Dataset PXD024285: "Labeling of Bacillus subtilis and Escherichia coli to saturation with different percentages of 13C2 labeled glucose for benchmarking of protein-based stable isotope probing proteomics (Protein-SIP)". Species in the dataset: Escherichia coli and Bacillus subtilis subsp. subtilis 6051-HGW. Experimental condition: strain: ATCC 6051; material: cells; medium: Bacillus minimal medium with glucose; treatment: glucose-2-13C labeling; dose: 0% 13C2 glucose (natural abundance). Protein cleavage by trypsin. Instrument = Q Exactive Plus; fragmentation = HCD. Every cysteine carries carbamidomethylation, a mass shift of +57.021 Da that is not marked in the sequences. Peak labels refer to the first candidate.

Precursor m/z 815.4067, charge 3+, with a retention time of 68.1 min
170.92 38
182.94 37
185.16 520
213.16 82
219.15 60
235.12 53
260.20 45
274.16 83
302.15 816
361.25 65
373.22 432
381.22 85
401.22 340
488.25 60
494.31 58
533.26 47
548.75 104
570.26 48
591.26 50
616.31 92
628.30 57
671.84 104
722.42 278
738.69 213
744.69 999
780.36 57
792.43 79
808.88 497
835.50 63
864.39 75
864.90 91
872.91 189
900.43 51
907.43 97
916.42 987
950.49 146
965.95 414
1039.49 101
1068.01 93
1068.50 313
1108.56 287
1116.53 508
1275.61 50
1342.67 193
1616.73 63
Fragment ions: [(260.20, "y2"), (361.25, "y3"), (792.43, "y8"), (950.49, "y10"), (1108.56, "y12"), (1342.67, "y14"), (671.84, "y14^2"), (780.36, "y16^2"), (1616.73, "y17"), (808.88, "y17^2"), (872.91, "y18^2"), (916.42, "y19^2"), (965.95, "y20^2"), (1039.49, "y21^2"), (1068.01, "y22^2"), (1116.53, "y23^2"), (744.69, "y23^3"), (213.16, "b2"), (864.39, "y18-NH3^2"), (907.43, "y19-H2O^2"), (185.16, "a2"), (235.12, "internal PH"), (302.15, "internal PGF"), (401.22, "internal PGFV"), (488.25, "internal PGFVS"), (616.31, "internal PGFVSQ")]
Proposed peptides:
1. VIPGFVSQGGCPHGTGTGGPGYTIK 99%
PTMs: only the fixed ones; Elemental formula: C108H166N30O33S; Calculated mass: 2443.1954 Da; Intensity explained: 76%; Bonds covered: 14 of 24; Taxon: Bacillus subtilis; Observed mass: 2443.198 Da; Stretches of unproven order: V1-I2, G10-C11, P12-H13, G14-T15, G16-T17, G18-Y22, I24-K25